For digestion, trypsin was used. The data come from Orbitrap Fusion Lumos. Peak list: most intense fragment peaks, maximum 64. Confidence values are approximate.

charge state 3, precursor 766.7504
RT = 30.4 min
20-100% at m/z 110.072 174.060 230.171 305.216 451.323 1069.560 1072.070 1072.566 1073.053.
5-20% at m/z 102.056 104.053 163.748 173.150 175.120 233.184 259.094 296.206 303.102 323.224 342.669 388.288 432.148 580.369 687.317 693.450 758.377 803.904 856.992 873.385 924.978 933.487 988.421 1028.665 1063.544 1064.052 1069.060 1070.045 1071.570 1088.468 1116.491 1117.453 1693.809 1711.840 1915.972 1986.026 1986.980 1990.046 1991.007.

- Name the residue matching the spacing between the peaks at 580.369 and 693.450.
  The gap amounts to 113.081; the matching residue is leucine or isoleucine (L/I) at residue mass 113.084.

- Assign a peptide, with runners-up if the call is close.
  (+42.01)-MEEVRGENEGK(+304.21)LEK(+304.21)
Conf.: 99%

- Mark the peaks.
  102.056 is imm(E) | 104.053 is imm(M) | 174.060 is b1 | 303.102 is b2 | 305.216 is intact tag | 432.148 is b3 | 451.323 is y1 | 580.369 is y2 | 687.317 is b5 | 693.450 is y3 | 873.385 is b7 | 1116.491 is b9

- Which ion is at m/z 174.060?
  You are looking at b1 at m/z 174.060, which corresponds to the first residue (M), charge 1+.